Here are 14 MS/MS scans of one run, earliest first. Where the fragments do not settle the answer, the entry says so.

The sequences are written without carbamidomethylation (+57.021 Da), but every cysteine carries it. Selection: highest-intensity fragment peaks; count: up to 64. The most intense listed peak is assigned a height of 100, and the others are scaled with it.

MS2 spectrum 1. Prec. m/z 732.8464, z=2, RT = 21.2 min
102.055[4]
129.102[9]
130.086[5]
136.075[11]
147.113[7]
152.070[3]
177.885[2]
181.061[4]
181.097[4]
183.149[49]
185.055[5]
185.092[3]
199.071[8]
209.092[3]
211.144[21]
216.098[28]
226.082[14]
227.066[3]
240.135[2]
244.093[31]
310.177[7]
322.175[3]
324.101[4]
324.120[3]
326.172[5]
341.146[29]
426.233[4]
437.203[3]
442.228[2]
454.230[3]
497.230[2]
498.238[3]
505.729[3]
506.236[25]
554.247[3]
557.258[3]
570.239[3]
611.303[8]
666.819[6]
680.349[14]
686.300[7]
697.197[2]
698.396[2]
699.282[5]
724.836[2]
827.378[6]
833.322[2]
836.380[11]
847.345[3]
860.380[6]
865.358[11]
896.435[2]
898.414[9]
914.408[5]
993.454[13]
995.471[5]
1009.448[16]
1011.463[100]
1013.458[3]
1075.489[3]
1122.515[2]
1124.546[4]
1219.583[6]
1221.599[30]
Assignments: no assignments
Best match: unidentified

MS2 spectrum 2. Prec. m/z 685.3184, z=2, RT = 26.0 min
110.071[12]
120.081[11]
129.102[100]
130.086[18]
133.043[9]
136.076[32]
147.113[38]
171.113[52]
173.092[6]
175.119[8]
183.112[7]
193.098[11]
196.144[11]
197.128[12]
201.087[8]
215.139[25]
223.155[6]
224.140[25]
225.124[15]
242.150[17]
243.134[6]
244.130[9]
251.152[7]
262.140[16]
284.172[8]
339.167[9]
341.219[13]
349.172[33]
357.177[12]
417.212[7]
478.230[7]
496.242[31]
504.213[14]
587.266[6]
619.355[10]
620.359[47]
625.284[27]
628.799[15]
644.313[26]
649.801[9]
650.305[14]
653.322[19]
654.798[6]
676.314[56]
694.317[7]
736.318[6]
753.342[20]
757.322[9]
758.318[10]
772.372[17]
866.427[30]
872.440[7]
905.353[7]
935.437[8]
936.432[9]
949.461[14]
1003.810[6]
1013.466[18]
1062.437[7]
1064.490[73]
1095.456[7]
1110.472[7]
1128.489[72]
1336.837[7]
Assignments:
y1 147.113
y2 262.140
y3 349.172
y4 496.242
y5 625.284
y6 753.342
y7 866.427
y8 1013.466
y9 1128.489
y10^2 628.799
b2 242.150
b3 357.177
b4 504.213
y1-H2O 129.102
y1-NH3 130.086
y2-H2O 244.130
y4-H2O 478.230
y6-NH3 736.318
y8-CH4SO 949.461
y9-CH4SO 1064.490
y9-H2O 1110.472
b2-H2O 224.140
b2-NH3 225.124
b3-H2O 339.167
precursor-CH4SO^2 653.322
precursor-H2O^2 676.314
Imm-F 120.081
Best match: [+42.0106]-AKDM[+15.9949]LQEFSDK (0.80); AK[+42.0106]DM[+15.9949]LQEFSDK (0.05); other (0.15)
Too few site-determining ions to place the modification firmly.

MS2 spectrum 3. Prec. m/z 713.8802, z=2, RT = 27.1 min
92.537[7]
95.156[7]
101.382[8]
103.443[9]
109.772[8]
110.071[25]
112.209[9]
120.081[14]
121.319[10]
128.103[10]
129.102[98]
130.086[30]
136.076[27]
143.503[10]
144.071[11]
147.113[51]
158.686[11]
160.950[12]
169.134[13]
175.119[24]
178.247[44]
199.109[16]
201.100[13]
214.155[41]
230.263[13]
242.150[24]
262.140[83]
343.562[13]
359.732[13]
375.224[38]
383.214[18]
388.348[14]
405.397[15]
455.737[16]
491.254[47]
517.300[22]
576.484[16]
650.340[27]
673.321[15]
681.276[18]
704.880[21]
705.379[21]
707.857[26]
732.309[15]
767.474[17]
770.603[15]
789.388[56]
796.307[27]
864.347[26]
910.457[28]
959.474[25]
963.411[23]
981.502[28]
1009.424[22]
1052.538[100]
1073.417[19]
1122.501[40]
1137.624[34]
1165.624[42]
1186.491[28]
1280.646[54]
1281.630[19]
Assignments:
y1 147.113
y2 262.140
y3 375.224
y5 517.300
y9 959.474
b2 199.109
b8 910.457
b8^2 455.737
b9 981.502
b9^2 491.254
b10 1052.538
b11 1165.624
b12 1280.646
y1-H2O 129.102
y1-NH3 130.086
a11 1137.624
precursor-H2O^2 704.880
precursor-NH3^2 705.379
Best match: [+26.0157]-ATLRPESEAALDK (0.70); other (0.30)

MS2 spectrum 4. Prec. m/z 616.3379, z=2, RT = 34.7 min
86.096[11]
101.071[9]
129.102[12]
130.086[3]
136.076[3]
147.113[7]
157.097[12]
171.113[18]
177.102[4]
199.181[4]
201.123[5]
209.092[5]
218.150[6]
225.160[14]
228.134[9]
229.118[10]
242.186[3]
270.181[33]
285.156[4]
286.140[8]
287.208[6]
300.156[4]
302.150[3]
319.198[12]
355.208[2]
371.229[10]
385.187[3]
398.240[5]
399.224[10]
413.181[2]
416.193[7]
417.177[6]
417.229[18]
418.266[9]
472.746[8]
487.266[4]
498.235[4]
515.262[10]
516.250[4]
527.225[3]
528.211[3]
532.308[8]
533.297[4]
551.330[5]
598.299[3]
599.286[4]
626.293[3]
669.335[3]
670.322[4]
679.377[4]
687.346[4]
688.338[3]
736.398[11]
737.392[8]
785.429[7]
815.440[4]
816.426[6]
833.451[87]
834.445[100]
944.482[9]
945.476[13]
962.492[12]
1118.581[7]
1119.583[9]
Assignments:
y1 147.113
y2 218.150
y3 319.198
y4 418.266
y5 532.308
y6 679.377
y7 736.398
y8 833.451
y8^2 417.229
y9 962.492
y11 1118.581
b2 171.113
b3 270.181
b4 399.224
y1-H2O 129.102
y1-NH3 130.086
y2-NH3 201.123
y8-H2O 815.440
y8-NH3 816.426
y9-H2O 944.482
y9-NH3 945.476
y9-H2O^2 472.746
a3 242.186
a4 371.229
internal-GV 157.097
internal-VQ[+0.9840] 229.118
internal-GVQ[+0.9840] 286.140
internal-PGF 302.150
internal-PGFN 416.193
internal-PGFNV 515.262
Imm-L/I 86.096
y11 iso1 1119.583
Best match: LGVQ[+0.9840]PGFNVTAK (0.99)
Theoretical neutral mass: 1230.6608 Da
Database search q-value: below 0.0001

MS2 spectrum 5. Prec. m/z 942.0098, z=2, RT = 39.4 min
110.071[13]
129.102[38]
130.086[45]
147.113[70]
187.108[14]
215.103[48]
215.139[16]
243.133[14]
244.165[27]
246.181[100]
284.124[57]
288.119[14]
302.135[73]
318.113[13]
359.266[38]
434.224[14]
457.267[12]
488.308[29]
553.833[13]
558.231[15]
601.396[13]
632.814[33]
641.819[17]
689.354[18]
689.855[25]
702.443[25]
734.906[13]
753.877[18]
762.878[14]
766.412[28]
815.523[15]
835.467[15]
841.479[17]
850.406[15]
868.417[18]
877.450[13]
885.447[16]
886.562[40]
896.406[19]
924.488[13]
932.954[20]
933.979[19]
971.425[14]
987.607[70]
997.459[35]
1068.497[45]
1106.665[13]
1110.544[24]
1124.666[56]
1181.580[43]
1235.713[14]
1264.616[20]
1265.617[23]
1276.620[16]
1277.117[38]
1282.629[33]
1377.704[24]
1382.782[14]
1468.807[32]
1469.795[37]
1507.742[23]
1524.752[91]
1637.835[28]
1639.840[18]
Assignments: no assignments
Best match: no peptide assigned

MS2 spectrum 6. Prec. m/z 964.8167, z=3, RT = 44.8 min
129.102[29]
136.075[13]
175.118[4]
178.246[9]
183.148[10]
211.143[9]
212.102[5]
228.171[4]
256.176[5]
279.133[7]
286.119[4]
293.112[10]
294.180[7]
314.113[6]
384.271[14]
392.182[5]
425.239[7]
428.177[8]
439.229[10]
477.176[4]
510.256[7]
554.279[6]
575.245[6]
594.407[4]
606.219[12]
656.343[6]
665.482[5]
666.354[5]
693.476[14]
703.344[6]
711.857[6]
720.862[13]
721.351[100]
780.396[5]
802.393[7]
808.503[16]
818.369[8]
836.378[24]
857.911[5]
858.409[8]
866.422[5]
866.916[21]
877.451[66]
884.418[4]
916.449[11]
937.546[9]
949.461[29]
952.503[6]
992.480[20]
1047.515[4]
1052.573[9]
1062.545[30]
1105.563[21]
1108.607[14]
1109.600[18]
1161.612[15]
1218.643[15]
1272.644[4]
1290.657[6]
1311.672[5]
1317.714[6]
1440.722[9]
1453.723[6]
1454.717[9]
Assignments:
y1 175.118
y5 666.354
y6 780.396
y7 877.451
y7^2 439.229
y8 992.480
y9 1105.563
y10 1218.643
y11 1317.714
b2 228.171
b9 952.503
b2-NH3 211.143
internal-YEV 392.182
internal-PLVD 425.239
internal-PNSE 428.177
internal-PLVDE 554.279
internal-PNSEF 575.245
internal-PNSEFK 703.344
Imm-Y 136.075
Best match: VKPLVDENGW[+15.9949]EYEVLLDPNSEFKR (0.35); other (0.65)

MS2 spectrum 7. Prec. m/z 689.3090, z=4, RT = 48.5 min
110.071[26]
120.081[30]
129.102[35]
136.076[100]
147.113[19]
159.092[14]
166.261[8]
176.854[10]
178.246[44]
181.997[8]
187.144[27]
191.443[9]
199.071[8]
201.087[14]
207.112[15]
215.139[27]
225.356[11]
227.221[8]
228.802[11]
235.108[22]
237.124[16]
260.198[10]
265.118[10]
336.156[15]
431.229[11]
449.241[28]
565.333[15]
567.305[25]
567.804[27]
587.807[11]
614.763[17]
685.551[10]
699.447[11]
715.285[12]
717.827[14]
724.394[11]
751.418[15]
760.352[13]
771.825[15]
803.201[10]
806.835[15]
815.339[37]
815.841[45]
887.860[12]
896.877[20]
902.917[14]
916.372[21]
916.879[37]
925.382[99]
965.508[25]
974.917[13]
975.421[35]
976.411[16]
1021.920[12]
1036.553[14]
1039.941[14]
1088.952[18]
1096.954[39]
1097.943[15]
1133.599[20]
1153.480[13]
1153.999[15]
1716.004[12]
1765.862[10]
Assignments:
y12^2 715.285
y13^2 771.825
y14^2 815.339
y15^2 896.877
y16^2 925.382
y17^2 974.917
y19^2 1096.954
y20^2 1153.480
b2 215.139
b4 449.241
y2-H2O 201.087
y14-NH3^2 806.835
y15-H2O^2 887.860
y16-H2O^2 916.372
y16-NH3^2 916.879
b4-H2O 431.229
a2 187.144
internal-YA-CO 207.112
internal-YA 235.108
internal-TY-CO 237.124
internal-TY 265.118
internal-TYA 336.156
Imm-H 110.071
Imm-Y 136.076
y14^2 iso1 815.841
Best match: LTYALDEVGYSIAQTYEVNHTEEA plus a potassium ion in place of a proton (+37.956 Da), site not determined (0.40); other (0.60)

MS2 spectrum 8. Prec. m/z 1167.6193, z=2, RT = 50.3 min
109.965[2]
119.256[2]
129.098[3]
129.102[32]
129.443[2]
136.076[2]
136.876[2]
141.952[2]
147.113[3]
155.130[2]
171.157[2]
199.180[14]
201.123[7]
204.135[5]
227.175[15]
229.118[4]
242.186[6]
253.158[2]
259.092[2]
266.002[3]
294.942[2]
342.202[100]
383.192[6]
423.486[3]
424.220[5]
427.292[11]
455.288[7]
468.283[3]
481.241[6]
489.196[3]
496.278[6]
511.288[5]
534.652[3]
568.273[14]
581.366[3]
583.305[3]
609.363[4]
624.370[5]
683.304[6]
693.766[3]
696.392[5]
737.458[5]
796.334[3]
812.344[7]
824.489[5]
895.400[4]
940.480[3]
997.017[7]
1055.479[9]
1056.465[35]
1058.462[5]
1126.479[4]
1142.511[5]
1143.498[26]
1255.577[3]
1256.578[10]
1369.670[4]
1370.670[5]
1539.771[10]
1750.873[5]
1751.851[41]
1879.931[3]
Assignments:
y1 147.113
y2 204.135
y4 424.220
y5 481.241
y6 568.273
y7 683.304
y8 812.344
y10 1056.465
y11 1143.498
y12 1256.578
y13 1369.670
y15 1539.771
y17 1751.851
y18 1879.931
y18^2 940.480
y19^2 997.017
b2 227.175
b3 342.202
b4 455.288
y1-H2O 129.102
y11-NH3 1126.479
a2 199.180
a4 427.292
internal-LS 201.123
internal-ID 229.118
internal-IK 242.186
internal-PDGL 383.192
internal-PFEN[+0.9840] 489.196
internal-PDGLL 496.278
internal-PDGLLL 609.363
Imm-Y 136.076
y13 iso1 1370.670
Best match: IIDIKPDGLLLSPFEN[+0.9840]SGGYGK (0.99)
Theoretical neutral mass: 2333.2155 Da
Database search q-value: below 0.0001

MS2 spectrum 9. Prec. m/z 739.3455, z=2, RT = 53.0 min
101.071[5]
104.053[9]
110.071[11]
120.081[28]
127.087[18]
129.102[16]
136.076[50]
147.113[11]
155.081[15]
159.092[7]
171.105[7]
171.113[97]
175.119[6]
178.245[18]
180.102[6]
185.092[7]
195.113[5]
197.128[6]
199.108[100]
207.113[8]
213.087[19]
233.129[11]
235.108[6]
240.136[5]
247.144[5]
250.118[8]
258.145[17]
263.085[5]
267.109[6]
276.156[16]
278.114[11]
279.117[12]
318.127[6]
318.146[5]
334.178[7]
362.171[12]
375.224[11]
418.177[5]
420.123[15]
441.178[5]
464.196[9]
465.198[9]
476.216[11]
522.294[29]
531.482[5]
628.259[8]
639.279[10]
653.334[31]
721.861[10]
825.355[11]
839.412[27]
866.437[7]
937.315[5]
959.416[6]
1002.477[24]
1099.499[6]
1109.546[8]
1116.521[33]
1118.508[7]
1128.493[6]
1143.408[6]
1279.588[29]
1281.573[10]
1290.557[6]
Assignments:
y1 147.113
y2 276.156
y3 375.224
y4 522.294
y5 653.334
y6 839.412
y7 1002.477
y8 1116.521
y9 1279.588
b2 199.108
b3 362.171
b4 476.216
b5 639.279
b6 825.355
y1-H2O 129.102
y2-H2O 258.145
y8-NH3 1099.499
a2 171.113
a3 334.178
internal-AY-CO 207.113
internal-AY 235.108
internal-FV 247.144
internal-YN-CO 250.118
internal-YN 278.114
internal-MF 279.117
internal-WM 318.127
internal-YNY 441.178
internal-NYW 464.196
internal-WMF 465.198
internal-YWMF 628.259
Imm-M 104.053
Imm-F 120.081
Imm-Y 136.076
Imm-W 159.092
Best match: [+26.0157]-TAYNYWMFVEK (0.85); other (0.15)
Theoretical neutral mass: 1476.6748 Da
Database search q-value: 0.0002

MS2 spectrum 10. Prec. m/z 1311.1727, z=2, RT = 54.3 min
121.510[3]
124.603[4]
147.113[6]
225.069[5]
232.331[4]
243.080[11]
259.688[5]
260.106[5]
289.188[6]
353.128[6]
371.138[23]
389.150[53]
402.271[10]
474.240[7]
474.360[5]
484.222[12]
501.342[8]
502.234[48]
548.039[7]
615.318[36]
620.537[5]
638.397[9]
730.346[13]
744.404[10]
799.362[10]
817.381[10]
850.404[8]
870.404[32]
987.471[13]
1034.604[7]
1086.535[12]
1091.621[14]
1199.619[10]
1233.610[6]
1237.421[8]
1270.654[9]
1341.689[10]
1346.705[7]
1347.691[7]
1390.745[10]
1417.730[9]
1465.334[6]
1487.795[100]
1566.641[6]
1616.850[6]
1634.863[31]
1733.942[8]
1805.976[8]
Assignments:
y1 147.113
y3 289.188
y4 402.271
y5 501.342
y6 638.397
y10 1034.604
y11 1091.621
y14 1390.745
y15 1487.795
y15^2 744.404
y16 1634.863
y17 1733.942
b3 389.150
b4 502.234
b5 615.318
b6 730.346
b7 817.381
y16-H2O 1616.850
b2-H2O 243.080
b3-H2O 371.138
b4-H2O 484.222
b7-H2O 799.362
b8-H2O 870.404
a4 474.240
Best match: [+26.0157]-M[+15.9949]SQLLDSAVFPGNQGGPLEHVIAAK (0.90)
Theoretical neutral mass: 2620.3319 Da
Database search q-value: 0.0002
Taxon: Prevotella intermedia

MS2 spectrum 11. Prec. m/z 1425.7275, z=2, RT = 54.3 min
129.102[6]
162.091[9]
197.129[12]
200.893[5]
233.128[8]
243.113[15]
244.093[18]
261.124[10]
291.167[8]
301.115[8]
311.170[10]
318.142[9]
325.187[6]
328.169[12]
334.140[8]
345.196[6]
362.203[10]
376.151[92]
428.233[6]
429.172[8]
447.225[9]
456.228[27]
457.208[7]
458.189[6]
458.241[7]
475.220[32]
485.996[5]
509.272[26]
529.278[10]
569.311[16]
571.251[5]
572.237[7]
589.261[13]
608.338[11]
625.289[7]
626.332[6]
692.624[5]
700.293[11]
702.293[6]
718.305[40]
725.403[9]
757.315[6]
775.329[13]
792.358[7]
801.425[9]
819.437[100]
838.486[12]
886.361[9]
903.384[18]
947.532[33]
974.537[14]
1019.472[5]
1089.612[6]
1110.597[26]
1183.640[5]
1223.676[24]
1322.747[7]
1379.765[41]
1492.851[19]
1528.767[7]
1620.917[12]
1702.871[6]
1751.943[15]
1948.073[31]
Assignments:
y3 291.167
y4 362.203
y5 509.272
y6 608.338
y8 819.437
y9 947.532
y10 1110.597
y11 1223.676
y12 1322.747
y13 1379.765
y14 1492.851
y15 1620.917
y16 1751.943
y18 1948.073
y18^2 974.537
b2 261.124
b3 376.151
b4 475.220
b5 589.261
b6 718.305
b7 775.329
b8 903.384
y1-H2O 129.102
y8-H2O 801.425
b2-H2O 243.113
b4-H2O 457.208
b5-H2O 571.251
b5-NH3 572.237
b6-H2O 700.293
b7-H2O 757.315
b8-NH3 886.361
a1 162.091
a2 233.128
a4 447.225
internal-PV 197.129
internal-NE 244.093
internal-NEG 301.115
internal-PNV 311.170
internal-QPV 325.187
internal-PVM 328.169
internal-NEGQ 429.172
internal-QPVM 456.228
internal-DVNE 458.189
internal-PNVF 458.241
internal-PNVFA 529.278
internal-PVMQI 569.311
internal-PVMQIG 626.332
Best match: [+42.0106]-FADVNEGQPVMQIGVLYKPNVFAGSK (0.80); other (0.20)

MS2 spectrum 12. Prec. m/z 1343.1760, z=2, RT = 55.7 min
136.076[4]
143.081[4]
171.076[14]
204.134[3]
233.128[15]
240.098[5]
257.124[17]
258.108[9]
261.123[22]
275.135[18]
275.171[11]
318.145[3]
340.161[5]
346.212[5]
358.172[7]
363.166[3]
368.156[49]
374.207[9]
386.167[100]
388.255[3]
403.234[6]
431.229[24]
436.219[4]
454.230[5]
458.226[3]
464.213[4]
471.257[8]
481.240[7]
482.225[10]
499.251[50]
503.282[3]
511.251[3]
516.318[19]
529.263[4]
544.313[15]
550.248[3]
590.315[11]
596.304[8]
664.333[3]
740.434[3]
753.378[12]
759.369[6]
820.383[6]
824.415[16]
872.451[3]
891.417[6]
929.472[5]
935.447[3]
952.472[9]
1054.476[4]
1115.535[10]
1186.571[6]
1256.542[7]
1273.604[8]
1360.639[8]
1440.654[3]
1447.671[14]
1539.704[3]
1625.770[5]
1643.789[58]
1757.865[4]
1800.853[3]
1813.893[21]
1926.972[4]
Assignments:
y2 204.134
y3 275.171
y4 388.255
y5 503.282
y6 590.315
y7 753.378
y8 824.415
y9 952.472
y10 1115.535
y11 1186.571
y12 1273.604
y13 1360.639
y14 1447.671
y16 1643.789
y18 1813.893
y19 1926.972
b2 171.076
b3 258.108
b4 386.167
b5 499.251
b6 596.304
b7 759.369
b8 872.451
b9 929.472
y9-NH3 935.447
y16-H2O 1625.770
b3-H2O 240.098
b4-H2O 368.156
b5-H2O 481.240
b5-NH3 482.225
a2 143.081
a4 358.172
a5 471.257
internal-PY-CO 233.128
internal-PY 261.123
internal-AYQ 363.166
internal-IPY 374.207
internal-PYIG 431.229
internal-PVSSS 458.226
internal-PVSSSA 529.263
internal-PYIGL 544.313
Imm-Y 136.076
Best match: [+26.0157]-SGSQIPYIGLPVSSSAYQAYSDIAGK (0.45); [+26.0157]-SGSQIPYLGLPVSSSAYQAYSDIAGK (0.45)
The sequence fits with Ile and with Leu.

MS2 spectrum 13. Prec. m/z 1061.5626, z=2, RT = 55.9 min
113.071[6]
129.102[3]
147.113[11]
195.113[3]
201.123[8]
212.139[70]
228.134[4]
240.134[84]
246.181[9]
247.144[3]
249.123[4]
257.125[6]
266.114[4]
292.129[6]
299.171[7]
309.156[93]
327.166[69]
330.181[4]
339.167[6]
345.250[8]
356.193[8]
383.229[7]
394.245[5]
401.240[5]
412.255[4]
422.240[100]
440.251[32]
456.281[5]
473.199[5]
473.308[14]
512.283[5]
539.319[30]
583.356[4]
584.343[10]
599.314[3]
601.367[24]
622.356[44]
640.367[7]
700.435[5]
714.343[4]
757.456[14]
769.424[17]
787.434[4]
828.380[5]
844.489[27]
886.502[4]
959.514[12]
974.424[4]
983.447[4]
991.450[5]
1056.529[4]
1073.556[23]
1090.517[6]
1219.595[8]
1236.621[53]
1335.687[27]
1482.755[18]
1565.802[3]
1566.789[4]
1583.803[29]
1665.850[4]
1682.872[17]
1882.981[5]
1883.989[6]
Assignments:
y1 147.113
y2 246.181
y3 345.250
y4 473.308
y5 601.367
y6 700.435
y7 757.456
y8 844.489
y9 959.514
y10 1073.556
y11 1236.621
y12 1335.687
y13 1482.755
y14 1583.803
y15 1682.872
y17 1882.981
b2 240.134
b3 327.166
b4 440.251
b5 539.319
b6 640.367
b7 787.434
b8 886.502
y1-H2O 129.102
y4-NH3 456.281
y5-NH3 584.343
y10-NH3 1056.529
y11-NH3 1219.595
y14-H2O 1565.802
y14-NH3 1566.789
y15-NH3 1665.850
b3-H2O 309.156
b4-H2O 422.240
b6-H2O 622.356
b7-H2O 769.424
a1 113.071
a2 212.139
a3 299.171
a4 412.255
internal-SI 201.123
internal-VQ 228.134
internal-FV 247.144
internal-TF 249.123
internal-QQ 257.125
internal-VQQ 356.193
internal-SIVT 401.240
y17 iso1 1883.989
Best match: [+26.0157]-NVSIVTFVYNDSGVQQVVK (0.90)
Theoretical neutral mass: 2121.1106 Da
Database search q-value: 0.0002

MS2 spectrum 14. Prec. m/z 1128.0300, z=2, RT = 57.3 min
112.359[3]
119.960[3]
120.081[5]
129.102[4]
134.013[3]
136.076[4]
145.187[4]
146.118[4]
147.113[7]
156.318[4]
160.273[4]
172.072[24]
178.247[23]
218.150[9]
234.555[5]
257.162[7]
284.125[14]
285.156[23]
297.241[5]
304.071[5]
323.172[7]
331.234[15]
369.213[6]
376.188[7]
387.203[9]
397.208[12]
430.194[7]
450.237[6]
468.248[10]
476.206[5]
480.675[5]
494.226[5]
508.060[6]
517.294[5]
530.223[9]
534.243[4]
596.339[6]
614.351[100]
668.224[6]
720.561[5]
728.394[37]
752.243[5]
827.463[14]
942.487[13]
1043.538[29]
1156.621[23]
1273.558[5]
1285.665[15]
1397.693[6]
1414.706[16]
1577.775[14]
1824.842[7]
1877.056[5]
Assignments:
y1 147.113
y2 218.150
y3 331.234
y5 517.294
y6 614.351
y7 728.394
y8 827.463
y9 942.487
y10 1043.538
y11 1156.621
y12 1285.665
y13 1414.706
y14 1577.775
b2 172.072
b3 285.156
y1-H2O 129.102
y6-H2O 596.339
y13-NH3 1397.693
b5-NH3 530.223
a3 257.162
internal-PGE 284.125
internal-LFD 376.188
internal-PGEL 397.208
internal-TDVN 430.194
internal-PGELA 468.248
Imm-F 120.081
Imm-Y 136.076
Best match: GNLFDMYEEITDVNPGELAK (0.99)
Theoretical neutral mass: 2254.0464 Da
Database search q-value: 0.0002
Taxon: Prevotella intermedia

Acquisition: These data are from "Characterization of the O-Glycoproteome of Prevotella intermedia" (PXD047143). In terms of species, the sample is from Prevotella intermedia ATCC 25611 = DSM 20706. The sample: strain: ATCC 25611. Digestion of the proteins employed trypsin. Instrument of acquisition: Orbitrap Fusion Lumos.